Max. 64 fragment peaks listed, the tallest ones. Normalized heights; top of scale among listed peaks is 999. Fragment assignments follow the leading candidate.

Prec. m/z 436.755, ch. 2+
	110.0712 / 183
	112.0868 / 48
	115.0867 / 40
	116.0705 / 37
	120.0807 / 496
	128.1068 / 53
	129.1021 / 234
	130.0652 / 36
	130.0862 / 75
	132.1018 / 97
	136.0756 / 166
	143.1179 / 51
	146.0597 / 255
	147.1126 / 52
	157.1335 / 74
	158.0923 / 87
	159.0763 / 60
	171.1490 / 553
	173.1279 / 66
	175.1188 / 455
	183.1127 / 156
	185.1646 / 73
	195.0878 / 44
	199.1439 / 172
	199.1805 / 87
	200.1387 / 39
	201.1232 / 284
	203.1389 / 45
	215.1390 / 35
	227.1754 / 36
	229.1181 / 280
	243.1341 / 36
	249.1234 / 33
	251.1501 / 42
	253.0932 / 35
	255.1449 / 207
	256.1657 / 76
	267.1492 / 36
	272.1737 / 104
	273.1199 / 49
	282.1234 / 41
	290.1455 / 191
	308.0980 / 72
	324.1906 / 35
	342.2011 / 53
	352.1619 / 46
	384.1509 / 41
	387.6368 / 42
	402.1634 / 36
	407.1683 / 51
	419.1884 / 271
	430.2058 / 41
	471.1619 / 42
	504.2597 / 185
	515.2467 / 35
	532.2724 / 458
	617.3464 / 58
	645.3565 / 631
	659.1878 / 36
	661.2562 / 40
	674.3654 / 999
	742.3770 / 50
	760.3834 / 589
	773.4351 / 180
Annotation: y1 +R (175.1188) | y2 +P (272.1737) | y4 +TM (504.2597) | y5 +L (617.3464) | y6 +G (674.3654) | y7 +V (773.4351) | b2 +VV (199.1439) | b3 +G (256.1657) | y1-NH3 (158.0923) | y2-NH3 (255.1449) | a2 (171.1490) | immonium R-NH3 (112.0868)
Sequence: VVGLTMPR
Estimated probability: 0.99
Precursor neutral mass: 871.495 Da
Stretches of unproven order: T5-M6

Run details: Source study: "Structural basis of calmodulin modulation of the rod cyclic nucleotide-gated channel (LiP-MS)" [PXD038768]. The origin of the sample is Bos taurus. Sample details: material: rod outer segment membranes. The protease here was trypsin. Fragmentation by HCD; spectra measured on Orbitrap Exploris 480.